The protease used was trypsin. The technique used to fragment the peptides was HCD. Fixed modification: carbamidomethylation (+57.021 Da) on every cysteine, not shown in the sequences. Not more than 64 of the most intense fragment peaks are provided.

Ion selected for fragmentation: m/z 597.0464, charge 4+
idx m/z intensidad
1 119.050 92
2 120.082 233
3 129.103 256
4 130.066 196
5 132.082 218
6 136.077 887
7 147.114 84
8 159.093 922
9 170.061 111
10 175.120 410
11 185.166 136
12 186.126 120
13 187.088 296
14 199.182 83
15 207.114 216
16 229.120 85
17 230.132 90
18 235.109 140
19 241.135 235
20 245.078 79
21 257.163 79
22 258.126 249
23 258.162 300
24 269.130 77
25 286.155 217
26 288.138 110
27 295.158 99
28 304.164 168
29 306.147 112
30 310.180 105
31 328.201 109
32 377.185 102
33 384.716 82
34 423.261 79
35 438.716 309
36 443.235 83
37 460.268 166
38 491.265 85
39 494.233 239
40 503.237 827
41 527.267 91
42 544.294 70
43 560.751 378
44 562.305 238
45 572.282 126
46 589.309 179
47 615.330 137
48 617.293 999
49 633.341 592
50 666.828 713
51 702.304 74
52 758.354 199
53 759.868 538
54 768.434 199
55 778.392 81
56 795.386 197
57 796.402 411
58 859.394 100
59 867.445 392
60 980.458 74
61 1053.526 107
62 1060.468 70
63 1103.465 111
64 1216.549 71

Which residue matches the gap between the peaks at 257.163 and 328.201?
Taking the difference yields 71.038, in agreement with alanine (A), residue mass 71.037.

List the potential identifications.
AGKASFAYAWVLDETGEERER, 0.99

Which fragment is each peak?
120.08: F immonium | 136.08: Y immonium | 159.09: W immonium | 175.12: y1 | 186.13: GK internal | 207.11: SF-CO internal | 229.12: LD internal | 230.13: AW-CO internal | 235.11: SF internal | 245.08: DE internal | 257.16: b3 | 258.13: AW internal | 286.16: y2-H2O | 288.14: ASF-H2O internal | 295.16: y4++ | 304.16: y2 | 306.15: ASF internal | 328.20: b4 | 377.19: ASFA internal | 438.72: y7++ | 443.24: y3-NH3 | 460.27: y3 | 494.23: y8-H2O++ | 503.24: y8++ | 527.27: b10++ | 544.29: b6-H2O | 560.75: y9++ | 562.31: b6 | 572.28: y4-NH3 | 589.31: y4 | 615.33: b7-H2O | 617.29: y10++ | 633.34: b7 | 666.83: y11++ | 758.35: y6-NH3 | 759.87: y12++ | 778.39: b8-H2O | 795.39: y13++ | 796.40: b8 | 859.39: y7-NH3 | 867.45: b9 | 1053.53: b10 | 1103.47: y9-NH3 | 1216.55: y10-NH3

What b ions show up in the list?
b3, b4, b6, b7, b8, b9 and b10.

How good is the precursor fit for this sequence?
From the calculated m/z, 597.0422, an error of +7.0 ppm follows.